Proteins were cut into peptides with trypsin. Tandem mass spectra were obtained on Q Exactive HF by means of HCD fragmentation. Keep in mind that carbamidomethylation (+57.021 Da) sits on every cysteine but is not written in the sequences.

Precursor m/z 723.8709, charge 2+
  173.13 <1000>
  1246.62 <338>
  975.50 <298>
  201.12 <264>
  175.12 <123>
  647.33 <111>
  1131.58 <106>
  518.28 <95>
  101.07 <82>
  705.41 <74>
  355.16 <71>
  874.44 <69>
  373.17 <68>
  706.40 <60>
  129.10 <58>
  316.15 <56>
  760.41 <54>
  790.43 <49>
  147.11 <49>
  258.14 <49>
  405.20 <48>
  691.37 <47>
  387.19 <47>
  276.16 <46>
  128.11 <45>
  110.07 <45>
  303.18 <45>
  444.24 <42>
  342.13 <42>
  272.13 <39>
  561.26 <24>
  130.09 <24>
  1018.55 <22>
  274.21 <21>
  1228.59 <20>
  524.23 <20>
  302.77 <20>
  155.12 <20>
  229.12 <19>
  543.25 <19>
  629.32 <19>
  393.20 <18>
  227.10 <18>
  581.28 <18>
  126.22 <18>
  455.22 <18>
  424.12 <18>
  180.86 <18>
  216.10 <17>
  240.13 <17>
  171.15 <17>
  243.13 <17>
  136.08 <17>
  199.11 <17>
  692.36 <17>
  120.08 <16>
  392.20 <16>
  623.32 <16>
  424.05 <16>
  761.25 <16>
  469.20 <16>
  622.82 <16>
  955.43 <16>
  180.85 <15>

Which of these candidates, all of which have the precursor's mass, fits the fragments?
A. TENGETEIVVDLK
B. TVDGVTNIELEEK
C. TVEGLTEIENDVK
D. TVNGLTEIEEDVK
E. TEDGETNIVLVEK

TVDGVTNIELEEK, candidate B. Count of matched b and y ions: 1 for A, 12 for B, 4 for C, 3 for D and 2 for E.

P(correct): 0.99
Peak identities: 173.13 a2 | 1246.62 y11 | 975.50 y8 | 201.12 b2 | 647.33 y5 | 1131.58 y10 | 518.28 y4 | 355.16 b4-H2O | 373.17 b4 | 129.10 y1-H2O | 316.15 b3 | 760.41 y6 | 147.11 y1 | 258.14 y2-H2O | 405.20 y3 | 387.19 y3-H2O | 276.16 y2 | 272.13 VDG internal | 130.09 y1-NH3 | 1228.59 y11-H2O | 629.32 y5-H2O | 216.10 TN internal | 243.13 IE internal